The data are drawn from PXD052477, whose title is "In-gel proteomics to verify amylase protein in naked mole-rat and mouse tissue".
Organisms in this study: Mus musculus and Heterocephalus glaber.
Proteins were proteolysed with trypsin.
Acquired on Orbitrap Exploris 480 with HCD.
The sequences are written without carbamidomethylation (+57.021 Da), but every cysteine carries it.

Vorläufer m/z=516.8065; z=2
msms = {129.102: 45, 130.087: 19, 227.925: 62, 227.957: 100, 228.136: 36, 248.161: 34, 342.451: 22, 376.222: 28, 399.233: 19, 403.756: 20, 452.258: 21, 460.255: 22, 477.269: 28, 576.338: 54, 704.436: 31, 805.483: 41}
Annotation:
ion	m/z
y2 +TK	248.161
y4 +GA	376.222
y5 +T	477.269
y6 +V	576.338
y7 +K	704.436
y8 +T	805.483
b2 +LN	228.136
y1-H2O	129.102
y1-NH3	130.087
Matches:
- LNTKVTGATK (0.99)
PTMs: none
Calculated mass: 1031.5975 Da
Matched intensity: 54%
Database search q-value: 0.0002
Order not shown by the fragments: L1-N2, G7-A8, T9-K10